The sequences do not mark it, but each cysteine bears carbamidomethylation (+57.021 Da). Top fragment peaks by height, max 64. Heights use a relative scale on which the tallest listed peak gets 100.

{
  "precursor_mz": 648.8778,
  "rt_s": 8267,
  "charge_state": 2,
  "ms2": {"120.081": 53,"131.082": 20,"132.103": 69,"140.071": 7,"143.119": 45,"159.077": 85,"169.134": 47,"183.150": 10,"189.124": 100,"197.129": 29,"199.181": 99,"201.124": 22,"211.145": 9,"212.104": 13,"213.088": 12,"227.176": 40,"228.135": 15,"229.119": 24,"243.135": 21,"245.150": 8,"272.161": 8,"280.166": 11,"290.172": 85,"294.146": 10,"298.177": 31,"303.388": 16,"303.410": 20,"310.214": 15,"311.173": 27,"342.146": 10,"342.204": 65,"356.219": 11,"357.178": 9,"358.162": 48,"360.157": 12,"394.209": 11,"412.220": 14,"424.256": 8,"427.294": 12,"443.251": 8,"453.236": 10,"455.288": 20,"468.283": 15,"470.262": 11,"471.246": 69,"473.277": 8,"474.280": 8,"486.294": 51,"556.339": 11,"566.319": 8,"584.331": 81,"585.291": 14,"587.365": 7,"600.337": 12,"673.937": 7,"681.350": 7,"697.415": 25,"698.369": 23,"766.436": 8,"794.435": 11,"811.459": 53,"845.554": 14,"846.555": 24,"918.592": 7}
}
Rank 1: IIDLEINPVTGL
Chance of being right: 99%
Calculated monoisotopic mass: 1295.7337 Da; Precursor mass error: +5.7 ppm; Cleavages seen: 9 of 11; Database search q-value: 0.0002; Protein match: Cytochrome c oxidase subunit 4 (COX4, Q9VIQ8); Protein's organism: Drosophila melanogaster; Peptide ends: one end was not made by the enzyme; Order not shown by the fragments: P8-V9
Peak assignments: {"y_2": 189.124, "a_2": 199.181, "y_3": 290.172, "internal-TG": 159.077, "b_5": 584.331, "y_1": 132.103, "internal-IDLE": 471.246, "b_3": 342.204, "b_7": 811.459, "y_5": 486.294, "internal-DLE": 358.162, "internal-PV-CO": 169.134, "b_2": 227.176, "internal-PVT": 298.177, "internal-PV": 197.129, "internal-NPV": 311.173, "b_6": 697.415, "internal-ID": 229.119, "internal-VT": 201.124, "internal-LE": 243.135, "b_4": 455.288, "internal-TG-CO": 131.082, "y_5-H2O": 468.283, "internal-IN": 228.135, "internal-NPVT": 412.220, "internal-NP": 212.104, "y_6": 600.337, "a_4": 427.294, "internal-PVT-H2O": 280.166, "internal-LEIN": 470.262, "internal-LEI": 356.219, "b_7-NH3": 794.435, "a_5": 556.339, "internal-EIN": 357.178, "b_5-H2O": 566.319, "y_3-H2O": 272.161, "internal-INPV": 424.256}

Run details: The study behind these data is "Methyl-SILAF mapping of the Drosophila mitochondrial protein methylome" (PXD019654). The biological material was derived from Drosophila melanogaster. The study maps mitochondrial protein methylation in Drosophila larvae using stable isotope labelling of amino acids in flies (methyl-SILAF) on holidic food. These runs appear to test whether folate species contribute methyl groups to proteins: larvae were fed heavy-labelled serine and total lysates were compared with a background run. Proteins were digested with trypsin. Fragmented using HCD.